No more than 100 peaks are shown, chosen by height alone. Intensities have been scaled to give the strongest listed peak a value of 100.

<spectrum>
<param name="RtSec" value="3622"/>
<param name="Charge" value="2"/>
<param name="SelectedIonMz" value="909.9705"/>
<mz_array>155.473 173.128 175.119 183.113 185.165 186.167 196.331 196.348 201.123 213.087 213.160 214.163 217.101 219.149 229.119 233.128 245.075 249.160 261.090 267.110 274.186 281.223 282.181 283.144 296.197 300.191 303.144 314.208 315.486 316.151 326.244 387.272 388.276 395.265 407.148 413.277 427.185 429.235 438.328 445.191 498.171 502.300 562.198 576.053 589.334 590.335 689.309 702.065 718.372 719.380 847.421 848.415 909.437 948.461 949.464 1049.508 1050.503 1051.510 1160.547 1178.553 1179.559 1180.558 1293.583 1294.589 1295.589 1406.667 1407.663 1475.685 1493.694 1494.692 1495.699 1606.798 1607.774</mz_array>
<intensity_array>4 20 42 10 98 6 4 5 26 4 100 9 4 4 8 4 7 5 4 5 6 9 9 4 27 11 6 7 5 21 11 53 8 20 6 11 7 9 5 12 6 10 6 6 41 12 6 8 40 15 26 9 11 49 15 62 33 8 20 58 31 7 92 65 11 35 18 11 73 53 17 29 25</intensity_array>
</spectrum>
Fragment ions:
  175.119 y1 +R
  274.186 y2 +V
  387.272 y3 +L
  502.300 y4 +D
  589.334 y5 +S
  718.372 y6 +E
  847.421 y7 +E
  948.461 y8 +T
  1049.508 y9 +T
  1178.553 y10 +E
  1293.583 y11 +D
  1406.667 y12 +L
  1493.694 y13 +S
  1606.798 y14 +I
  213.160 b2 +IV
  326.244 b3 +I
  413.277 b4 +S
  1160.547 y10-18
  1475.685 y13-18
  395.265 b4-18
  185.165 a2
  173.128 int(IS-28)
  183.113 int(IS-18)
  201.123 int(IS)
  229.119 int(LD)
  245.075 int(DE)
  282.181 int(VIS-18)
  296.197 int(ISL-18)
  300.191 int(VIS)
  314.208 int(ISL)
  316.151 int(SLD)
  429.235 int(ISLD)
  445.191 int(SLDE)
  186.167 a2+i
  214.163 b2+i
  388.276 y3+i
  590.335 y5+i
  719.380 y6+i
  949.464 y8+i
  1050.503 y9+i
  1051.510 y9+2i
  1179.559 y10+i
  1180.558 y10+2i
  1294.589 y11+i
  1295.589 y11+2i
  1407.663 y12+i
  1494.692 y13+i
  1495.699 y13+2i
Top candidate: IVISLDETTEESDLVR
Certainty: 0.99
Next best: none
Modifications: none
Elemental formula: C77H131N19O31
Precursor error: +0.3 ppm
Bonds covered: 14 of 15
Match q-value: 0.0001
Order not fixed by the main ion series: I1-V2

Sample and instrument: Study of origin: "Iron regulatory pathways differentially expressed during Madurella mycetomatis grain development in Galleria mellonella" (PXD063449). Source organism: Madurella mycetomatis. Madurella mycetomatis grain formation was studied in a Galleria mellonella larval infection model by transcriptomics. Recorded for this sample: strain: MM55; material: mycelia; treatment: iron limitation; time: 7 days; medium: iron-deplete yeast nitrogen base with glucose and glutamine, pH 6.5; extract: SDS lysate, FASP tryptic digest. The digesting enzyme was trypsin. Fragment spectra were generated by HCD and measured on Q Exactive.